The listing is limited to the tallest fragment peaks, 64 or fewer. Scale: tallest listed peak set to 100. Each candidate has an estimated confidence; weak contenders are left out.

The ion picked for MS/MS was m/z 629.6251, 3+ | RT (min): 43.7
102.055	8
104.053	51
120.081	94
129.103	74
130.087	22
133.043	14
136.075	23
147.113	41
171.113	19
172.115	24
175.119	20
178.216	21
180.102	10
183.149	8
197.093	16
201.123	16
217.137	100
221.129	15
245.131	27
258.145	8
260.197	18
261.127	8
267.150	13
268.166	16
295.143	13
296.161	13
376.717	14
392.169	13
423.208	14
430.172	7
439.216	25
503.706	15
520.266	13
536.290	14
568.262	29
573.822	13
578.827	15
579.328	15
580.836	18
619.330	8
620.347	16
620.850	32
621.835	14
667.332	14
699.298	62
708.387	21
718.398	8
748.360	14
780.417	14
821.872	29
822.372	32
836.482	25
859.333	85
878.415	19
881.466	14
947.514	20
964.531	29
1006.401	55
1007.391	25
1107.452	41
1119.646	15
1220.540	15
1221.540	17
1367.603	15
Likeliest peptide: MLM(+15.99)KFLTFC(+57.02)MEYEK
Confidence: probable
Could also be: M(+15.99)LMKFLTFC(+57.02)MEYEK (outside chance)
The fragments leave the site open.
Modified residues: oxidation on M3 and carbamidomethylation on C9; Chemical formula: C85H131N17O23S4; Precursor error: +2.5 ppm; Bond coverage: 12 of 13; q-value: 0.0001; Measured neutral mass: 1885.853 Da; Stretches of unproven order: Y12-E13
Peak identities, assuming the first:
102.06	imm E
104.05	imm M
120.08	imm F
129.10	y1-H2O
130.09	y1-NH3
133.04	imm C(cam)
136.08	imm Y
147.11	y1
217.14	a2
245.13	b2
258.15	y2-H2O
261.13	int(LM(+15.99))
392.17	b3
423.21	int(M(+15.99)KF)
430.17	y6++
439.22	y3
503.71	y7++
520.27	b4
536.29	int(LM(+15.99)KF)
568.26	y4
667.33	b5
699.30	y5
748.36	y11++
780.42	b6
821.87	y12++
822.37	y12++ isotope
859.33	y6
878.42	y13++
881.47	b7
964.53	b8-CH4SO
1006.40	y7
1007.39	y7 isotope
1107.45	y8
1220.54	y9
1221.54	y9 isotope
1367.60	y10

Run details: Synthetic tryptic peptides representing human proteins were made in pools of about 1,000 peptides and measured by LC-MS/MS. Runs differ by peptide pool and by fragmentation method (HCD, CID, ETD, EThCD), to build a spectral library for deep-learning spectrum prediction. Experimental condition: run type: standard; material: synthetic tryptic peptide pool. Tandem mass spectra were obtained on Orbitrap Fusion ETD by means of HCD fragmentation. Source: synthetic peptides.